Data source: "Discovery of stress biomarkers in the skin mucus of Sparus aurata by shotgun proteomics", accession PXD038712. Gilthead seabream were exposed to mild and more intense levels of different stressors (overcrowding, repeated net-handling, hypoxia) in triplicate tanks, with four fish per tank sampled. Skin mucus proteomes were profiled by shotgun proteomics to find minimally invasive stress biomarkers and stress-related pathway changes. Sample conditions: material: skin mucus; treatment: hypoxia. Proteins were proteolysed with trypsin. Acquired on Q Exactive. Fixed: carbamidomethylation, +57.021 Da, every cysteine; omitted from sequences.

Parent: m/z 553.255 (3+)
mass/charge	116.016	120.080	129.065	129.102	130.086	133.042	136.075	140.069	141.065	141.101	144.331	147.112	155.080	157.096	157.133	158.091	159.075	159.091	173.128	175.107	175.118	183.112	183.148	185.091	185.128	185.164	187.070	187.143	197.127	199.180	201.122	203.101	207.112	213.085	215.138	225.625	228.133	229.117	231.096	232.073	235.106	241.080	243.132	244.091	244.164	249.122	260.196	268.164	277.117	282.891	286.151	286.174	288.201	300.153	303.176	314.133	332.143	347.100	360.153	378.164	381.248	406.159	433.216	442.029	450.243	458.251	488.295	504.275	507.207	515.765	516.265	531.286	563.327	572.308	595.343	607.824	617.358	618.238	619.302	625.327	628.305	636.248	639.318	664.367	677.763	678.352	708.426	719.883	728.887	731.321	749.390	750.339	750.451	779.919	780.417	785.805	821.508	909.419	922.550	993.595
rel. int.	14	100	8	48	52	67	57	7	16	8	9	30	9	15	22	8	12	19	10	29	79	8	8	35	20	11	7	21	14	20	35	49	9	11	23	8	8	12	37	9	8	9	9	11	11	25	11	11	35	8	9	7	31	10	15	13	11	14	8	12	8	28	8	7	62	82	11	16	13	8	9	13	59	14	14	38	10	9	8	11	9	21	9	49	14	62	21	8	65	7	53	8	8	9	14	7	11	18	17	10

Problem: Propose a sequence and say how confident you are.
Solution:
#1 TEFEELCADLFQR: secure

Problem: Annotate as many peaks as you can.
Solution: [(120.08, "immonium F"), (133.04, "immonium C(cam)"), (158.09, "y1-NH3"), (175.12, "y1"), (203.10, "a2"), (213.09, "b2-H2O"), (225.63, "y3++"), (231.10, "b2"), (286.15, "y2-NH3"), (300.15, "internal ADL"), (303.18, "y2"), (347.10, "internal CAD"), (360.15, "b3-H2O"), (378.16, "b3"), (406.16, "internal EFE"), (433.22, "y3-NH3"), (450.24, "y3"), (507.21, "b4"), (563.33, "y4"), (618.24, "b5-H2O"), (636.25, "b5"), (678.35, "y5"), (731.32, "b6-H2O"), (749.39, "y6"), (909.42, "y7")]

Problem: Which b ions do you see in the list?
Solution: b2, b3, b4 and b5.